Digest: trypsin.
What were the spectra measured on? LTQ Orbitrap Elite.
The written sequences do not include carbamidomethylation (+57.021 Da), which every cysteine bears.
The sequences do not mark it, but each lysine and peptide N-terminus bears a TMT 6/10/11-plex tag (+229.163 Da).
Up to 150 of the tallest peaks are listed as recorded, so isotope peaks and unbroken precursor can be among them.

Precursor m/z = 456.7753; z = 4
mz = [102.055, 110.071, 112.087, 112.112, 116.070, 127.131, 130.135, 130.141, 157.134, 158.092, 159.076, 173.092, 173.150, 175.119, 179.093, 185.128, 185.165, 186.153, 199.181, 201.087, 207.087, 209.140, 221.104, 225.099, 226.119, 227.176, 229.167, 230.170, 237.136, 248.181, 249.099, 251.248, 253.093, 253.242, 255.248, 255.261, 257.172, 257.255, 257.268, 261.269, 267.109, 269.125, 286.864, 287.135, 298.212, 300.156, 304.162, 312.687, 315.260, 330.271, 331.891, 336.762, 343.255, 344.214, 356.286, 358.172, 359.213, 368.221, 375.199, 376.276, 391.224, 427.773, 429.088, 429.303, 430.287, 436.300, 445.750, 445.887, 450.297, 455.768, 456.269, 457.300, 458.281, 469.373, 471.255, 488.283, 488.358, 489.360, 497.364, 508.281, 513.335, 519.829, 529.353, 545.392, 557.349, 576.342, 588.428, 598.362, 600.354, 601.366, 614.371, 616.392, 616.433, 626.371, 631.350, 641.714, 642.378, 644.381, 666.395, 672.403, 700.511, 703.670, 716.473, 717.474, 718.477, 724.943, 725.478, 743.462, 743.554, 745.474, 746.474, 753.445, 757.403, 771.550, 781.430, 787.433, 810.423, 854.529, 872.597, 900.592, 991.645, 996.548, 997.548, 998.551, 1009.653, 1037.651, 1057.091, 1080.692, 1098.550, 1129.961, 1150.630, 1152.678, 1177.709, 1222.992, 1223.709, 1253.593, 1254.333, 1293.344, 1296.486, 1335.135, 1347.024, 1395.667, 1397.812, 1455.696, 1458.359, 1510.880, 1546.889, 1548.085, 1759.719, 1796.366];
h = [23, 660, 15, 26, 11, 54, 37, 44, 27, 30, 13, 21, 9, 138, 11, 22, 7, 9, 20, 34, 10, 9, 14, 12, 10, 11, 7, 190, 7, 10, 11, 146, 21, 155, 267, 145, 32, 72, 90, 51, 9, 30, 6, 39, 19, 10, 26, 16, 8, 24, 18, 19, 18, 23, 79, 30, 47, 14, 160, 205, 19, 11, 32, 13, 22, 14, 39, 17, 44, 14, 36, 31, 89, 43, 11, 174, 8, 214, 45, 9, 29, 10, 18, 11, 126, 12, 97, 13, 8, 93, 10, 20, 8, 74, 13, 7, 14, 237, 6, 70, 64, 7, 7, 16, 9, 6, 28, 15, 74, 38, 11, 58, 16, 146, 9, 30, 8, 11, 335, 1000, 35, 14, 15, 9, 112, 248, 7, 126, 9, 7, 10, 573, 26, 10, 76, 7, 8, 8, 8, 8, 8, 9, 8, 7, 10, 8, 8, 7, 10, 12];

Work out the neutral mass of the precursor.
Computed: 1823.072 Da. Method: (m/z − 1.00728) × 4.

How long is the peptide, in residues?
The peptide has 12 residues.

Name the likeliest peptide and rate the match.
LKAEHDALIAER
Confidence in the match: confident, 99%

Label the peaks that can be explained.
ion	m/z
imm(E)	102.055
imm(H)	110.071
imm(R-NH3)	112.087
reporter	127.131
reporter	130.135
reporter	130.141
internal-AL-CO	157.134
y1-NH3	158.092
internal-AE-CO	173.092
y1	175.119
internal-AL	185.128
internal-LI-CO	199.181
internal-AE	201.087
internal-HD-CO	225.099
internal-LI	227.176
whole tag	230.170
internal-EH-H2O	249.099
internal-HD	253.093
internal-EH	267.109
y2-NH3	287.135
internal-ALI	298.212
internal-DAL	300.156
y2	304.162
a1	315.260
b1	343.255
y3-NH3	358.172
y3	375.199
internal-KA	429.303
y4-NH3	471.255
y4	488.283
y5	601.366
y6	672.403
b2	700.511
a3	743.554
b3	771.550
y7	787.433
a4	872.597
b4	900.592
a5	1009.653
b5	1037.651
b6	1152.678
b7	1223.709

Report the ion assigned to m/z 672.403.
m/z 672.403 represents y6, namely the last 6 residues (ALIAER), charge 1+.

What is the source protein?
threonine--tRNA ligase (A0A3Q2CWQ3), residues 64 to 75; number of other genes with the same peptide: 1.

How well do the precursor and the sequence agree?
The m/z calculates to 456.7740, so the error is +2.7 ppm.